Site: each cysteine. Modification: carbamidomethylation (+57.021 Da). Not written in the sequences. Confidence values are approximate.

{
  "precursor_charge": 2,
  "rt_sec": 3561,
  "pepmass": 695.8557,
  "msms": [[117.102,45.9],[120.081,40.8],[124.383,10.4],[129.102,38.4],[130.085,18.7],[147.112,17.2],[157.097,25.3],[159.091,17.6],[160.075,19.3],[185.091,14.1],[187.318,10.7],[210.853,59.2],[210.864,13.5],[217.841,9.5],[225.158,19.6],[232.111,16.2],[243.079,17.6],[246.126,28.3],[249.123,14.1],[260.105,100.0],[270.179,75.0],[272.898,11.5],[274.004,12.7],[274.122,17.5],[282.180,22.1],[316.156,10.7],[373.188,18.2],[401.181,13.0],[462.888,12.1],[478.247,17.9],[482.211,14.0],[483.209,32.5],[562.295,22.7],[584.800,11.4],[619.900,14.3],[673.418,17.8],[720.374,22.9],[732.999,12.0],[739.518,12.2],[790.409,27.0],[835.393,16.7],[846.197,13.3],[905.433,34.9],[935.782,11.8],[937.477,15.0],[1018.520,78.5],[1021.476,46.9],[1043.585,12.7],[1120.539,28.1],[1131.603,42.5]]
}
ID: VCILDIDMQGVK
Reliability: 99%
Could also be: none close
Molecular formula: C59H103N15O19S2; Precursor error: -2.0 ppm; Intensity explained: 34%; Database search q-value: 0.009; From protein: guanylate kinase (LOC116288068, A0A6P8H575); Order not shown by the fragments: V1-C2, I6-D7, M8-V11
Identified fragments: 147.11 y1+ +K | 562.30 y5+ | 790.41 y7+ +ID | 905.43 y8+ +D | 1018.52 y9+ +L | 1131.60 y10+ +I | 260.11 b2+ +VC | 373.19 b3+ +I | 129.10 y1-H2O+ | 130.09 y1-NH3+ | 232.11 a2+

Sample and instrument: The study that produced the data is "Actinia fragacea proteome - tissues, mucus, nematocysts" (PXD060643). Taxonomy: Actinia fragacea. The proteins had been digested by trypsin. The peptides were measured on Q Exactive HF.